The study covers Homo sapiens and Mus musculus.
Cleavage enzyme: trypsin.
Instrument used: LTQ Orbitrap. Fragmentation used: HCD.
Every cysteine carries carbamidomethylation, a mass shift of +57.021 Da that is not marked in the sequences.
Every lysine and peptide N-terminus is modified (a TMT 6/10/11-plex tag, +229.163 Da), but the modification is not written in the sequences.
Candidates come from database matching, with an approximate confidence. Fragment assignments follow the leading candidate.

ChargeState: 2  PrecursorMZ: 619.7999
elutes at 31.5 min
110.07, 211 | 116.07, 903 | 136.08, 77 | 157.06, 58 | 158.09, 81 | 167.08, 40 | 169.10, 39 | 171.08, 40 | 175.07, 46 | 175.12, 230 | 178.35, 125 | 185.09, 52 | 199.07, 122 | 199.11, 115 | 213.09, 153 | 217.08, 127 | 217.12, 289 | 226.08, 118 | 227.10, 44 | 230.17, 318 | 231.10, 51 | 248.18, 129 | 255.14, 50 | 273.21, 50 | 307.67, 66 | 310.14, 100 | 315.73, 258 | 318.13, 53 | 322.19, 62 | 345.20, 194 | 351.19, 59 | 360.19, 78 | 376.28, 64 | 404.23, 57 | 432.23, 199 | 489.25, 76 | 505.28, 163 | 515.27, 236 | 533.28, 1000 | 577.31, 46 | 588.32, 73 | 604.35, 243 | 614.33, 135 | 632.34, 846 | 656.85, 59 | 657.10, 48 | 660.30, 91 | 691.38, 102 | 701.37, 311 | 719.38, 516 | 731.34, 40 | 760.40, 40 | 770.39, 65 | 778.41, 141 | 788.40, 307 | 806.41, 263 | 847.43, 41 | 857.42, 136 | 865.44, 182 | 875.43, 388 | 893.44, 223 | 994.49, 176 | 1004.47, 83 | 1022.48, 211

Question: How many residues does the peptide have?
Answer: Length: 10 residues.

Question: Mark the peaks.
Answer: 116.07 y1, 157.06 internal-SS-H2O, 175.07 internal-SS, 199.07 internal-SE-H2O, 199.11 y2-H2O, 213.09 internal-ET-H2O, 217.08 internal-SE, 217.12 y2, 230.17 whole tag, 231.10 internal-ET, 318.13 internal-SET, 345.20 b1, 404.23 a2, 432.23 b2, 505.28 a3, 515.27 b3-H2O, 533.28 b3, 604.35 a4, 614.33 b4-H2O, 632.34 b4, 691.38 a5, 701.37 b5-H2O, 719.38 b5, 778.41 a6, 788.40 b6-H2O, 806.41 b6, 865.44 a7, 875.43 b7-H2O, 893.44 b7, 994.49 a8, 1004.47 b8-H2O, 1022.48 b8

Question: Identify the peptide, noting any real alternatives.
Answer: DSTVSSSETP, probability 0.99

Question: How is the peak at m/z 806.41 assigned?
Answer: Ion: b6. m/z: 806.41. Corresponds to the first 6 residues (DSTVSS), charge 1+.

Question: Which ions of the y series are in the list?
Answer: y1 and y2.